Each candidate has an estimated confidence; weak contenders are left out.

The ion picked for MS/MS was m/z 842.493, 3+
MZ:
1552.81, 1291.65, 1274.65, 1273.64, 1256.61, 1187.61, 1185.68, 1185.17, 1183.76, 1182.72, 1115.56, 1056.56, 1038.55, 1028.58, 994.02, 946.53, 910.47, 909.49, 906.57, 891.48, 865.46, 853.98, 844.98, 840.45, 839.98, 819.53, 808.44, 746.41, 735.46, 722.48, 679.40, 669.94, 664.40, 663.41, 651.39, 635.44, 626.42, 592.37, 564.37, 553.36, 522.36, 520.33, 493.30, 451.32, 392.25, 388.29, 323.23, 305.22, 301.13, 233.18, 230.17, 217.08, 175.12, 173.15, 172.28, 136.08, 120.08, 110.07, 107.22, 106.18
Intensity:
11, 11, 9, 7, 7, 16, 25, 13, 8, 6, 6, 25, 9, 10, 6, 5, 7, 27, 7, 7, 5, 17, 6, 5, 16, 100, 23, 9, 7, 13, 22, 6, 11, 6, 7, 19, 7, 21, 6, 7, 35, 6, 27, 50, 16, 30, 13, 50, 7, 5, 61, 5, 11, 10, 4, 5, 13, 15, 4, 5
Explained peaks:
mz,ion
451.32,y1 +K(tmtpro)
522.36,y2 +A
635.44,y3 +I
722.48,y4 +S
819.53,y5 +P
626.42,y6++ +K(tmtpro)
669.94,y7++ +S
735.46,y8++ +M
392.25,b1 +(tmtpro)-S
493.30,b2 +T
592.37,b3 +V
679.40,b4 +S
808.44,b5 +E
909.49,b6 +T
1056.56,b7 +F
1187.61,b8 +M
1274.65,b9 +S
853.98,b10++ +K(tmtpro)
891.48,b6-H2O
1038.55,b7-H2O
1256.61,b9-H2O
844.98,b10-H2O++
564.37,a3
651.39,int(MSK(tmtpro))
120.08,imm F
305.22,whole tag
Plausible peptides: {"(tmtpro)-STVSETFMSK(tmtpro)PSIAK(tmtpro)": "99%"}
PTMs: a TMTpro tag on the N-terminus, a TMTpro tag on K10 and a TMTpro tag on K15
Chemical formula: C94[13C]21H192N20[15N]6O33S
Calculated mass: 2524.4392 Da
Intensity explained: 60%
Cleavages seen: 14 of 14
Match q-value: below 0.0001
Protein's organism: Mus musculus
Residues whose order the peaks leave open: none

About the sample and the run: The sample under study is from Mus musculus. Protease used: trypsin. Instrument for these spectra: Orbitrap Fusion Lumos.